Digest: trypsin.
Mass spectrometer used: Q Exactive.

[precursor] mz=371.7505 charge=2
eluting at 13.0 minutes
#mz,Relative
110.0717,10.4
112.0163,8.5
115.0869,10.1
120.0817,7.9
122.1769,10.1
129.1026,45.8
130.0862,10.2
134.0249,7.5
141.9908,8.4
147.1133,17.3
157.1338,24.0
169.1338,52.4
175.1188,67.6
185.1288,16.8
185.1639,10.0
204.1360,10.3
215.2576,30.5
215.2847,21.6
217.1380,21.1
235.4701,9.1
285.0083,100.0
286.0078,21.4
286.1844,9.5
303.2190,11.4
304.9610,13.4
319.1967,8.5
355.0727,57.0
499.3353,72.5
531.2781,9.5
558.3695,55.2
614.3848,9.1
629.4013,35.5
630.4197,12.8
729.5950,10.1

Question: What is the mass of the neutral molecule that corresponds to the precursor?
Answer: Neutral mass: 741.486 Da; formula: (m/z − 1.00728) × 2.

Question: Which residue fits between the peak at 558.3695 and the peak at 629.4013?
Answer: Peak-to-peak difference 71.0318; matches alanine (A), residue mass 71.0371.

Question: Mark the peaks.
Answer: 175.12 = y1; 558.37 = y5; 629.40 = y6; 157.13 = a2; 185.13 = b2; 303.22 = y2; 286.18 = y2-17

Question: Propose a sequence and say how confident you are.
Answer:
- IAAALKR | 90%

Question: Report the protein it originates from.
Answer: Zinc metalloprotease (pepO_2, A0A655AJF8), residues 440 to 446; the same sequence is also encoded elsewhere (other genes: 1).

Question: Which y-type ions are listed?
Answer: y1, y2, y5 and y6.

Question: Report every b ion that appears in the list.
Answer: b2.